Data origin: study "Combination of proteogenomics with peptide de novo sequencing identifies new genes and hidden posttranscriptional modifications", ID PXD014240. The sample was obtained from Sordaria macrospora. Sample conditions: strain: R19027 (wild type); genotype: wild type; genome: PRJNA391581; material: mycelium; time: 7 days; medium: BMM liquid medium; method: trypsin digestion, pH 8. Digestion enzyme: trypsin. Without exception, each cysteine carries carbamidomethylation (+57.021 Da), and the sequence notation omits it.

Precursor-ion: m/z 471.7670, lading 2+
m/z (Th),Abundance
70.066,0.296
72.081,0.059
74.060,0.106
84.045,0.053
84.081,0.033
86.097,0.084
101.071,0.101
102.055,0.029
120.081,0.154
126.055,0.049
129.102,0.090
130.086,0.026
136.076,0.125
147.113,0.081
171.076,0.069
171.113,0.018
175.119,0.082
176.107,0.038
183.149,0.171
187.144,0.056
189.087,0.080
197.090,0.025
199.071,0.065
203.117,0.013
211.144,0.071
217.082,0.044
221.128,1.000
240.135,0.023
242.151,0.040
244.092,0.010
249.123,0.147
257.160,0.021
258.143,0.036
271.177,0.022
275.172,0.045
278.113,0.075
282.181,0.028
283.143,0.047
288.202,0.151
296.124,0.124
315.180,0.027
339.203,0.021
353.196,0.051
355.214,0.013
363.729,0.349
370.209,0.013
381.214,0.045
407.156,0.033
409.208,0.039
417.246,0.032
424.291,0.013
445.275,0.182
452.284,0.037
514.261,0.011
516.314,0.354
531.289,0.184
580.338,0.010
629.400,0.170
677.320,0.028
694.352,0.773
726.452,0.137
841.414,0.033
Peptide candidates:
1) ESPLAGLQK: very strong, 99%
Modified residues: none
Molecular formula: C41H71N11O14
Monoisotopic mass: 941.5182 Da
Mass error: +1.3 ppm
Explained intensity: 41%
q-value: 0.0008
Species: Sordaria macrospora
Residues the ladder does not order: E1-S2, G6-L7
Fragment annotation:
70.066  P immonium
84.045  E-H2O immonium
84.081  K-NH3 immonium
86.097  L/I immonium
101.071  Q immonium
102.055  a1
129.102  y1-H2O
130.086  y1-NH3
147.113  y1
189.087  a2
199.071  b2-H2O
217.082  b2
242.151  LAG internal
257.160  y2-H2O
258.143  y2-NH3
275.172  y2
282.181  PLA internal
296.124  b3-H2O
339.203  PLAG internal
355.214  y7-NH3^2+
363.729  y7^2+
370.209  AGLQ internal
409.208  b4-H2O
445.275  y4
452.284  PLAGL internal
516.314  y5
629.400  y6
726.452  y7